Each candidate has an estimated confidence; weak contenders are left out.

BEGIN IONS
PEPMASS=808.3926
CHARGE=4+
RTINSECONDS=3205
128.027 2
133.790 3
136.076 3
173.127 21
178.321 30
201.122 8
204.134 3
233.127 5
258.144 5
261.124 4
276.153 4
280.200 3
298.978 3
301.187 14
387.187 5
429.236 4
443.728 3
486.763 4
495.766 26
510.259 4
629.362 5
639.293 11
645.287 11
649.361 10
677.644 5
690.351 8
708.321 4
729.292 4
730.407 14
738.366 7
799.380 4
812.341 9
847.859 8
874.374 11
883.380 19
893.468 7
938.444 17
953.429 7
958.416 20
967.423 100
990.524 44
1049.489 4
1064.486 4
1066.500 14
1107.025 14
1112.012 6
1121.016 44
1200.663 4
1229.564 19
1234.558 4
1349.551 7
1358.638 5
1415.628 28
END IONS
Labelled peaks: b18^2 at 967.42; y9 at 990.52; b21^2 at 1121.02; y9^2 at 495.77; internal SL-CO at 173.13; b18-H2O^2 at 958.42; b16^2 at 883.38; y7 at 730.41; y3 at 301.19; b18^3 at 645.29; b16-H2O^2 at 874.37; y12^2 at 649.36; b14^2 at 812.34; b15^2 at 847.86; internal SL at 201.12; b12 at 1349.55; y8 at 893.47; b21-H2O^2 at 1112.01; y6 at 629.36; internal PY-CO at 233.13; y9-H2O^2 at 486.76; internal PY at 261.12; y11 at 1200.66; Imm-Y at 136.08; y2 at 204.13
Interpretation: ESTQGSFRPEDDHHAAPAPPLPYTSLQPGK, 90%
Monoisotopic mass: 3229.5429 Da | Explained intensity: 65% | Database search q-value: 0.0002 | Precursor neutral mass: 3229.541 Da

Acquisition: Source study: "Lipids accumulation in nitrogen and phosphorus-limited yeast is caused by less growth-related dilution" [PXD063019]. Organisms in this study: Yarrowia lipolytica and Rhodotorula toruloides. Sample conditions: strain: IFO0880; material: cells; method: label-free data-dependent acquisition, Orbitrap Fusion Lumos. The proteins underwent trypsin digestion. Spectra were acquired by HCD fragmentation.